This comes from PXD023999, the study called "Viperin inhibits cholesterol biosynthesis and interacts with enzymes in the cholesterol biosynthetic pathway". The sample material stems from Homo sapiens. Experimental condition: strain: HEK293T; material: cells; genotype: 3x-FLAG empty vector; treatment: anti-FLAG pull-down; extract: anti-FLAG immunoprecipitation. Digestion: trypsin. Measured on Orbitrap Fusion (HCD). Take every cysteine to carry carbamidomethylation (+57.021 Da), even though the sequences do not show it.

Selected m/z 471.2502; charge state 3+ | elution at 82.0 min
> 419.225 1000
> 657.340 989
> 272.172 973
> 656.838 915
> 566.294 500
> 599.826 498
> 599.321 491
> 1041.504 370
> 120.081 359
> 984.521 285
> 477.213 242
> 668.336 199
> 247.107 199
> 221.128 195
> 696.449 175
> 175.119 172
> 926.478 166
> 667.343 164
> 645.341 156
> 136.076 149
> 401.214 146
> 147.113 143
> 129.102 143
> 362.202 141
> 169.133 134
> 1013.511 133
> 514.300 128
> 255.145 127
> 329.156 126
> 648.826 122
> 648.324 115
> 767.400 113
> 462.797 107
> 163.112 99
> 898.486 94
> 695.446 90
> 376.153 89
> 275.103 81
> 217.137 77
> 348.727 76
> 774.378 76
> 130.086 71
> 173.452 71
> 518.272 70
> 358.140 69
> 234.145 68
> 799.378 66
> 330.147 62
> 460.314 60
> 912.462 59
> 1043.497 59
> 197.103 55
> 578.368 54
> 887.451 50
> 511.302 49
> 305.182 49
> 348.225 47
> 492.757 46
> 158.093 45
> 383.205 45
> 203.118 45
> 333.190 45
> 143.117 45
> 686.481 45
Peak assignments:
ion	m/z
y1 +R	175.119
y2 +P	272.172
y3 +E	401.214
y4 +I	514.300
y5 +M	645.341
y6 +E	774.378
y7 +L	887.451
y8 +P	984.521
y8²⁺	492.757
y10²⁺ +GR	599.321
y11²⁺ +N(deam)	656.838
b7	767.400
y1-NH3	158.093
y2-NH3	255.145
y3-H2O	383.205
y11-NH3²⁺	648.324
int(N(deam)GR)	329.156
y10²⁺ 13C	599.826
y11-NH3²⁺ 13C	648.826
y11²⁺ 13C	657.340
Putative peptide: VN(deam)GRPLEMIEPR (90%)
Elemental formula: C60H102N18O19S; Theoretical neutral mass: 1410.7289 Da; Bond coverage: 10 of 11; Measured neutral mass: 1410.729 Da; Residues the ladder does not order: G3-R4